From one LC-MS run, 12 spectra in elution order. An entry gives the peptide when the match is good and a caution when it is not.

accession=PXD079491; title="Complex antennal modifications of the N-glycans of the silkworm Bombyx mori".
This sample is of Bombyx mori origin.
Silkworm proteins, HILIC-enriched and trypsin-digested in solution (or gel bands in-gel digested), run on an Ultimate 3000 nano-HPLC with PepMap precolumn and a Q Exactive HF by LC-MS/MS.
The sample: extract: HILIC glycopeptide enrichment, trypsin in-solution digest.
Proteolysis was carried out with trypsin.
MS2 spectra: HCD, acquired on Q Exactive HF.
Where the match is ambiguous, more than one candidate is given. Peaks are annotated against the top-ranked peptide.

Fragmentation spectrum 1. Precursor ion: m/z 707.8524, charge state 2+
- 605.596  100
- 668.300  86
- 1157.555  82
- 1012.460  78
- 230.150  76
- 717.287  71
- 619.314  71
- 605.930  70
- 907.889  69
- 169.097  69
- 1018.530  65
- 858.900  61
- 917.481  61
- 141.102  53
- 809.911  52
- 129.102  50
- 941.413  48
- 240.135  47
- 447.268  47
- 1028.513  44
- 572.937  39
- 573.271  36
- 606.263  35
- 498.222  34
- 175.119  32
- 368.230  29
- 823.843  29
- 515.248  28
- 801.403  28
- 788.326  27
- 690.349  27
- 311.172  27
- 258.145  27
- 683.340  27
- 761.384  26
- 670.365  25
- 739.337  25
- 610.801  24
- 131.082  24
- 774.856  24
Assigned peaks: 131.082 = a_1+, 175.119 = y_1+, 230.150 = a_2+, 240.135 = b_2-H2O+, 258.145 = b_2+, 670.365 = y_6+, 1028.513 = y_10+, 1157.555 = y_11+
Interpretation: (+57.02)-TVESEAAHGTVTR
Estimated probability: 35%
Runners-up: another sequence or form [65%]
Measured neutral mass: 1413.690 Da

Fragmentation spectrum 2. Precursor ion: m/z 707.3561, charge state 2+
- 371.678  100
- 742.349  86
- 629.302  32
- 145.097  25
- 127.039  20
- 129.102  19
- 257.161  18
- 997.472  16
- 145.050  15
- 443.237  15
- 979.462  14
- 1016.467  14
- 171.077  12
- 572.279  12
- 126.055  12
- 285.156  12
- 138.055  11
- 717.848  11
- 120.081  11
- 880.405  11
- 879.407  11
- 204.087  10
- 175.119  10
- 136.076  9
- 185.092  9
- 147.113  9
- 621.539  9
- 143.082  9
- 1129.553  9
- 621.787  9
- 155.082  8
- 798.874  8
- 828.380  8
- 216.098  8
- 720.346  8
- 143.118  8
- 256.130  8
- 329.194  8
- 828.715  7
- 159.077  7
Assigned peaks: 129.102 = y_1-H2O+, 147.113 = y_1+, 257.161 = a_2+, 285.156 = b_2+, 879.407 = y_9+, 880.405 = y_9+ iso1, 1016.467 = y_10+, 1129.553 = y_11+
Interpretation: (+57.02)-NIIHGSDSVESAK
Estimated probability: 30%
Runners-up: another sequence or form [70%]
Measured neutral mass: 1412.698 Da

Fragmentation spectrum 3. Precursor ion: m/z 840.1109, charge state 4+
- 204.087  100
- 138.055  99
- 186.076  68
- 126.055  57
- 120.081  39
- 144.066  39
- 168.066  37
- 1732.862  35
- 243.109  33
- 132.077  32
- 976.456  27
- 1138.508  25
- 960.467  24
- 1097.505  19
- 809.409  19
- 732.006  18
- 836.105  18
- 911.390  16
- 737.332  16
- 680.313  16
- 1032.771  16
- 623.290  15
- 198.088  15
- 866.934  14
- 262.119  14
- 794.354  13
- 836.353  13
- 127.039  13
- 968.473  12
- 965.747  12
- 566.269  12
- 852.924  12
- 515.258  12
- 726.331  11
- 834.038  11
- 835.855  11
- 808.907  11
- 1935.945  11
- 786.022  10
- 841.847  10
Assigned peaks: 120.081 = F immonium, 262.119 = b_2+, 566.269 = y_5+, 623.290 = y_6+, 680.313 = y_7+, 737.332 = y_8+, 794.354 = y_9+, 835.855 = p-NH3++++, 836.105 = p-NH3++++ iso1, 836.353 = b_26+++, 911.390 = y_31+++, 965.747 = y_32+++, 1032.771 = y_34+++
Interpretation: FNNSYGGGGGRPYNRN(+0.98)GDGYGSSGGGGGGGGGGNYR
Estimated probability: 55%
Runners-up: FNN(+0.98)SYGGGGGRPYNRNGDGYGSSGGGGGGGGGGNYR [10%]; FNNSYGGGGGRPYN(+0.98)RNGDGYGSSGGGGGGGGGGNYR [10%]; FNNSYGGGGGRPYNRNGDGYGSSGGGGGGGGGGNYR isolated at M+1 [5%]; another sequence or form [20%]
Protein: RRM domain-containing protein (733137, A0A8R2G9Y2)
Measured neutral mass: 3356.414 Da

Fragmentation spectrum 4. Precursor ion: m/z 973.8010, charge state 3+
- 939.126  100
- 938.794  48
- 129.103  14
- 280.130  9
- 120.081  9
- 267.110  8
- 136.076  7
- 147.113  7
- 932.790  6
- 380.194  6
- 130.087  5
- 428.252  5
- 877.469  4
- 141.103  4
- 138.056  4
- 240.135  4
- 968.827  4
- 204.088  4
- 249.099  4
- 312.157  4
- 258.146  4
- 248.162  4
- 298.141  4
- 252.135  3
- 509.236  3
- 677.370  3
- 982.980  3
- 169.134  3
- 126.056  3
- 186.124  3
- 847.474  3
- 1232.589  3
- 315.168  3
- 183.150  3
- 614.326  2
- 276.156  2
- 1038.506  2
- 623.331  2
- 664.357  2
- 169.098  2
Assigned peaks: 120.081 = F immonium, 129.103 = y_1-H2O+, 130.087 = y_1-NH3+, 136.076 = Y immonium, 147.113 = y_1+, 258.146 = y_2-H2O+, 276.156 = y_2+, 298.141 = b_2-NH3+, 315.168 = b_2+, 428.252 = b_3+, 664.357 = y_6+, 877.469 = y_9+
Interpretation: (+57.02)-EKLC(+57.02)YVALDFEQEMQTAAASTSLEK
Estimated probability: 35%
Runners-up: another sequence or form [65%]
Measured neutral mass: 2918.381 Da

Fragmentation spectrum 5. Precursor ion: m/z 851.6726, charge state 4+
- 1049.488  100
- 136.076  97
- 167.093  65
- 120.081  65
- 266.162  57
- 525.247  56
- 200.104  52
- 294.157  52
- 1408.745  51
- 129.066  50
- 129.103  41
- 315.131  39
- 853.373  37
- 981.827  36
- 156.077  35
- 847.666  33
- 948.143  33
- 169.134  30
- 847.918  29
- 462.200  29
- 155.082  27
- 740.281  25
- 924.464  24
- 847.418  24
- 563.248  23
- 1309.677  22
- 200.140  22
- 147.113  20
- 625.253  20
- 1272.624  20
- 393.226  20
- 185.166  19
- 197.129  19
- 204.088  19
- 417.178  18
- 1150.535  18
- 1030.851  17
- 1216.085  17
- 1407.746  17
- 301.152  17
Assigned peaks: 120.081 = F immonium, 129.066 = b_2+, 136.076 = Y immonium, 155.082 = internal PG, 156.077 = y_1+, 169.134 = internal PV-CO, 197.129 = internal PV, 200.104 = b_3+, 301.152 = internal TAQ, 315.131 = b_4+, 462.200 = b_5+, 525.247 = y_9++, 563.248 = b_6+, 625.253 = y_5+, 740.281 = y_6+, 847.418 = p-NH3++++, 847.666 = p-NH3++++ iso1, 847.918 = p-NH3++++ iso2, 853.373 = y_7+, 1049.488 = y_9+, 1150.535 = y_10+
Interpretation: GAADFTAQVIVLNHPGQISNGYTPVLDC(+57.02)HTAH
Estimated probability: 90%
Runners-up: none in contention
Formula: C149H227N43O47S
Precursor mass error: +5.8 ppm
Measured neutral mass: 3402.661 Da

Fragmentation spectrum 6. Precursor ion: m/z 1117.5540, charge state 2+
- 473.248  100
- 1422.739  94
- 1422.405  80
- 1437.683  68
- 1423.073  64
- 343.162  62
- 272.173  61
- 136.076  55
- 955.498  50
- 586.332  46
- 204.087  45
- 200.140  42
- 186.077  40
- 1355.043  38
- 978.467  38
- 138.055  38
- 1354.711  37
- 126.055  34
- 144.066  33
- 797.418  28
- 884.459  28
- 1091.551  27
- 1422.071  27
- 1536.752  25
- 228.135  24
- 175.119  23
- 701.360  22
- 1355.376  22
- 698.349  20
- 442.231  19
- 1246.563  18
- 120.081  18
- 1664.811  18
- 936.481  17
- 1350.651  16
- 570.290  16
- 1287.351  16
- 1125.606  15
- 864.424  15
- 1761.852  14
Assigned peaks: 136.076 = Y immonium, 175.119 = y_1+, 200.140 = a_2+, 228.135 = b_2+, 343.162 = b_3+, 442.231 = b_4+, 473.248 = y_4+, 570.290 = b_5+, 586.332 = y_5+, 698.349 = b_6+, 701.360 = y_6+, 797.418 = b_7+, 864.424 = y_7+, 978.467 = y_8+, 1091.551 = y_9+, 1350.651 = y_11+, 1437.683 = y_12+, 1536.752 = y_13+, 1664.811 = y_14+, 1761.852 = b_15+
Interpretation: (+57.02)-GIDVQQVSC(+57.02)VINYDLPSNR
Estimated probability: 70%
Runners-up: another sequence or form [30%]
Measured neutral mass: 2233.093 Da

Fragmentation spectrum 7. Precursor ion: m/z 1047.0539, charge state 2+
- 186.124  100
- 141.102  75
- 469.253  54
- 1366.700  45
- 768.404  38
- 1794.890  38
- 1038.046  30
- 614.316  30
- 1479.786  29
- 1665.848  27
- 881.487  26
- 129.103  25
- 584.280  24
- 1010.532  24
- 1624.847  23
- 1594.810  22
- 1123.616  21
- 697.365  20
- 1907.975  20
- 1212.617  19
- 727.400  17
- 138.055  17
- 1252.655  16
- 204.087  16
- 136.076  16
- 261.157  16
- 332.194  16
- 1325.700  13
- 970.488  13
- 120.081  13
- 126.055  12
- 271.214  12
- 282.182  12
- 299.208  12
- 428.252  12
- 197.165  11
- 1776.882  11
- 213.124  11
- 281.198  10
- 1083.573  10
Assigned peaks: 129.103 = y_1-H2O+, 186.124 = b_1+, 261.157 = y_2+, 271.214 = a_2+, 281.198 = b_2-H2O+, 282.182 = b_2-NH3+, 299.208 = b_2+, 332.194 = y_3+, 428.252 = b_3+, 469.253 = y_4+, 584.280 = y_5+, 614.316 = b_5+, 697.365 = y_6+, 727.400 = b_6+, 768.404 = y_7+, 881.487 = y_8+, 970.488 = b_8+, 1010.532 = y_9+, 1038.046 = p-H2O++, 1083.573 = b_9+, 1123.616 = y_10+, 1212.617 = b_10+, 1252.655 = y_11+, 1325.700 = b_11+, 1366.700 = y_12+, 1479.786 = y_13+, 1594.810 = y_14+, 1624.847 = b_14+, 1665.848 = y_15+, 1776.882 = y_16-H2O+, 1794.890 = y_16+, 1907.975 = y_17+
Interpretation: (+57.02)-KLEADINELEIALDHANK
Estimated probability: 90%
Runners-up: none in contention
Formula: C90H149N25O32
Precursor mass error: +6.3 ppm
Measured neutral mass: 2092.093 Da

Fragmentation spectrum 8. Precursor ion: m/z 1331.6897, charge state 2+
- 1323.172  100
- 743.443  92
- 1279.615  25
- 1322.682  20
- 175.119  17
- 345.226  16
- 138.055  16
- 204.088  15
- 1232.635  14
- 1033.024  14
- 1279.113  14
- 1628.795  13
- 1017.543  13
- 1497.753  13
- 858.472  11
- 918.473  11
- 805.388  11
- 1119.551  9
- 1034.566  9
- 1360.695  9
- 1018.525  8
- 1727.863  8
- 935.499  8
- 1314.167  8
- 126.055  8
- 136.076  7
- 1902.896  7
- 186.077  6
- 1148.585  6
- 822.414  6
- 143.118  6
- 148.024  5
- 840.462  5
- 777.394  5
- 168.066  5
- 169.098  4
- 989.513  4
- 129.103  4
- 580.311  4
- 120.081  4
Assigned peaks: 175.119 = y_1+, 345.226 = y_3+, 580.311 = b_6-H2O+, 743.443 = y_7+, 805.388 = b_8-NH3+, 822.414 = b_8+, 840.462 = y_8-H2O+, 858.472 = y_8+, 918.473 = b_9-NH3+, 935.499 = b_9+, 989.513 = y_17++, 1017.543 = b_10-NH3+, 1033.024 = y_18++, 1034.566 = b_10+, 1119.551 = y_10+, 1148.585 = b_11-NH3+, 1232.635 = y_11+, 1322.682 = p-H2O++, 1323.172 = p-NH3++, 1360.695 = y_12+, 1497.753 = y_13+, 1628.795 = y_14+, 1727.863 = y_15+, 1902.896 = b_17-NH3+
Interpretation: QAGLIDSHLVMHQLTC(+57.02)N(+0.98)GVLEGIR
Estimated probability: 99%
Runners-up: none in contention
Formula: C113H188N34O36S2
Precursor mass error: +10.6 ppm
Measured neutral mass: 2661.365 Da

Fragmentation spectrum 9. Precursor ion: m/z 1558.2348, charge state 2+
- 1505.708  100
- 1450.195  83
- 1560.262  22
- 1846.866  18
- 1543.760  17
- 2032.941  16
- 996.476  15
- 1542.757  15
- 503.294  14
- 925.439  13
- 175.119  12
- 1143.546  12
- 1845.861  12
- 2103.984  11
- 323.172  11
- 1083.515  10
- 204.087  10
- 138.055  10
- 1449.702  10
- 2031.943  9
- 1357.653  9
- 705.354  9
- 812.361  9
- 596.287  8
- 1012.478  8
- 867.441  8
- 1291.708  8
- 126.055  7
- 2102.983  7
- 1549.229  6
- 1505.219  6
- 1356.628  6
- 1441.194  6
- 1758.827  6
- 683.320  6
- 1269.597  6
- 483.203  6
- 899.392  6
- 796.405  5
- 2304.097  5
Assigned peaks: 175.119 = y_1+, 323.172 = internal PPQ, 483.203 = internal PPQC(+57.02), 503.294 = y_4+, 596.287 = internal PPQC(+57.02)L, 683.320 = internal PPQC(+57.02)LS, 705.354 = y_6+, 812.361 = b_7+, 899.392 = b_8+, 925.439 = y_8+, 996.476 = y_9+, 1012.478 = b_9+, 1083.515 = b_10+, 1143.546 = y_10+, 1269.597 = b_11+, 1356.628 = b_12+, 1449.702 = y_26++, 1450.195 = y_26++ iso1, 1542.757 = y_14+, 1543.760 = y_14+ iso1, 1549.229 = p-NH3++, 1758.827 = y_16+, 1845.861 = y_17+, 1846.866 = y_17+ iso1, 2031.943 = y_18+, 2032.941 = y_18+ iso1, 2102.983 = y_19+, 2103.984 = y_19+ iso1
Interpretation: TDPPQC(+57.02)LSLAWSTDGQTLFAGYSDNTIR isolated at M+1
Estimated probability: 90%
Runners-up: none in contention
Formula: C135H204N36O47S
Measured neutral mass: 3114.455 Da (M+1 peak)

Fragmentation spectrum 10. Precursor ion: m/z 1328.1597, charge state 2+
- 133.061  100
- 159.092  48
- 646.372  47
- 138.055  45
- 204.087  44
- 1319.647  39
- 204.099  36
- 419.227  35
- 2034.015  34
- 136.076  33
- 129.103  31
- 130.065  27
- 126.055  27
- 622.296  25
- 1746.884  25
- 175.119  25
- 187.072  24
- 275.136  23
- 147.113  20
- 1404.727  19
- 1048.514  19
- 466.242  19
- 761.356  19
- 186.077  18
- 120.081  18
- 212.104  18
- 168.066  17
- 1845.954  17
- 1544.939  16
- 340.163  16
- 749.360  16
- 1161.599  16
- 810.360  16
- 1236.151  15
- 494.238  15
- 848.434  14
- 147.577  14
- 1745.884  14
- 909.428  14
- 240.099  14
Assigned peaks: 175.119 = y_1+, 466.242 = a_4+, 494.238 = b_4+, 622.296 = b_5+, 646.372 = y_6+, 810.360 = b_7+, 848.434 = y_8+, 909.428 = b_8+, 1048.514 = y_10+, 1161.599 = y_11+, 1745.884 = y_16+, 1746.884 = y_16+ iso1
Interpretation: IENHQGMVNLDEIIAESDGIMVAR isolated at M+1
Estimated probability: 65%
Runners-up: IENHQGMVN(+0.98)LDEIIAESDGIMVAR [25%]
Measured neutral mass: 2654.305 Da (M+1 peak)

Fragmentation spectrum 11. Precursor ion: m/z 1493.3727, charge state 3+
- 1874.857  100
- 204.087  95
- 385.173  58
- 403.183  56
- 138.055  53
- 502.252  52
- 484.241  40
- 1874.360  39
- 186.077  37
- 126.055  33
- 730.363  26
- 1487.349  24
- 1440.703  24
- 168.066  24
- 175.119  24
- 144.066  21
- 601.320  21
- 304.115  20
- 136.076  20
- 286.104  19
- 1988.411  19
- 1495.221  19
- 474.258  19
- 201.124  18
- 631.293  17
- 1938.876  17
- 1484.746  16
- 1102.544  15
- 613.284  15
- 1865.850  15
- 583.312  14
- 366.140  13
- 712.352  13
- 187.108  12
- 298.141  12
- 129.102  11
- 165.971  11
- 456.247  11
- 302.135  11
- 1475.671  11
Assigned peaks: 136.076 = Y immonium, 175.119 = y_1+, 286.104 = b_3-H2O+, 304.115 = b_3+, 385.173 = b_4-H2O+, 403.183 = b_4+, 456.247 = internal LVEN, 474.258 = a_5+, 484.241 = b_5-H2O+, 502.252 = b_5+, 613.284 = b_6-H2O+, 631.293 = b_6+, 1475.671 = b_26++, 1487.349 = p-H2O+++
Interpretation: SDTVVEPYNATLSVHQLVENTDETFC(+57.02)IDNEALYDIC(+57.02)FR
Estimated probability: 60%
Runners-up: another sequence or form [40%]
Measured neutral mass: 4477.096 Da

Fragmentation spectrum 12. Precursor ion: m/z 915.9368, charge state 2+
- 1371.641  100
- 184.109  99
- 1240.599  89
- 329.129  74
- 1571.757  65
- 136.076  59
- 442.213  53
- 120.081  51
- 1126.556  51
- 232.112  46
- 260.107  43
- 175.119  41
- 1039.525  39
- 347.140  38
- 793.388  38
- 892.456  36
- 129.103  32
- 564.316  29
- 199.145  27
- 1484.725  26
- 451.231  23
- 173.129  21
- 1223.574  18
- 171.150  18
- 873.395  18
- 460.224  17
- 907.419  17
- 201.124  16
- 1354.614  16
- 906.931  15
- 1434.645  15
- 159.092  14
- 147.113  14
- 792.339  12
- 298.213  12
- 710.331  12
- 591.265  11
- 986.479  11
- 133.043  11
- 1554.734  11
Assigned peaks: 120.081 = F immonium, 173.129 = internal SI-CO, 175.119 = y_1+, 201.124 = internal SI, 232.112 = a_2+, 260.107 = b_2+, 329.129 = b_3-H2O+, 347.140 = b_3+, 442.213 = b_4-H2O+, 451.231 = y_3+, 460.224 = b_4+, 564.316 = y_4+, 591.265 = b_5+, 792.339 = b_7+, 793.388 = y_6+, 892.456 = y_7+, 906.931 = p-H2O++, 907.419 = p-NH3++, 1039.525 = y_8+, 1126.556 = y_9+, 1223.574 = y_10-NH3+, 1240.599 = y_10+, 1354.614 = y_11-NH3+, 1371.641 = y_11+, 1484.725 = y_12+, 1554.734 = y_13-NH3+, 1571.757 = y_13+
Interpretation: (+57.02)-AMSIMNSFVNDIFER
Estimated probability: 70%
Runners-up: another sequence or form [30%]
Measured neutral mass: 1829.859 Da